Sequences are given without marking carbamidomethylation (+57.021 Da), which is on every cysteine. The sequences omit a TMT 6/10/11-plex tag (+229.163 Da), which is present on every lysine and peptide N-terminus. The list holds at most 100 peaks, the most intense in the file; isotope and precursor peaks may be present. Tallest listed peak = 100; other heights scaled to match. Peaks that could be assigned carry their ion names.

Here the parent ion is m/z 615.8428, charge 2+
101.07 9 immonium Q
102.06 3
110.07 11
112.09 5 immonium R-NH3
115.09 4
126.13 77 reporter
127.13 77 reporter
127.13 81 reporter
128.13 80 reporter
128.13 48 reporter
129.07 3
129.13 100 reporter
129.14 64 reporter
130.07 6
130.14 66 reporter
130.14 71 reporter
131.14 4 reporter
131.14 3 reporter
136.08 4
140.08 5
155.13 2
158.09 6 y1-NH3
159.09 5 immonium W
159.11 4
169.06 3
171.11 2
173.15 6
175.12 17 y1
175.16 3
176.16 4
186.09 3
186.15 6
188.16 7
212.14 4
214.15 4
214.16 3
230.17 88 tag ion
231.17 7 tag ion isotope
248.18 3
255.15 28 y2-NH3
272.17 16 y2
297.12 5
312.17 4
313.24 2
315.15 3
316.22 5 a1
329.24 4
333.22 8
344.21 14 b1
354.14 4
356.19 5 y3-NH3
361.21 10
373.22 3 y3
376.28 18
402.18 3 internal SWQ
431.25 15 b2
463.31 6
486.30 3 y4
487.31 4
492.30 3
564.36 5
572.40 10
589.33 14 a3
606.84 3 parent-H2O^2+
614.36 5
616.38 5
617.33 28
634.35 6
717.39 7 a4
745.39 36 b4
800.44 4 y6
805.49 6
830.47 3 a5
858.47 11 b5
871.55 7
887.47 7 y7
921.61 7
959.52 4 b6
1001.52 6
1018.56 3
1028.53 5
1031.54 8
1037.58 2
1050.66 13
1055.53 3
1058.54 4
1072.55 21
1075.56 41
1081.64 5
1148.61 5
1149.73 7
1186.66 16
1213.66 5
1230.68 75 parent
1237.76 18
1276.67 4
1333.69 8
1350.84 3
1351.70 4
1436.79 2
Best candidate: NSWQITPR (0.99)
Calculated mass: 1229.6720 Da
Precursor error: -0.7 ppm
Intensity explained: 72%
Bond coverage: 6 of 7
Protein match: Cell surface hyaluronidase CEMIP2 (CEMIP2, Q9UHN6)
Position in protein: 905-912
Organism: Homo sapiens
Measured neutral mass: 1229.671 Da

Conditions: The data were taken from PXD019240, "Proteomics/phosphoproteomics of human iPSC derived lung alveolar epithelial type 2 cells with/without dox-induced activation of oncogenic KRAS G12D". Sample species: Homo sapiens. Conditions of this sample: strain: iPSC line with NKX2-1 GFP and SFTPC tdTomato reporters; material: iPSC-derived alveolar epithelial type 2 cells; genotype: doxycycline-inducible KRAS G12D in AAVS1; extract: whole proteome; tmt mix: doxycycline vs vehicle. Proteolytic enzyme: trypsin. Mass spectrometer used: Q Exactive HF-X. Peaks come from MaxQuant's processed lists, in which most multiply charged fragments are given as 1+.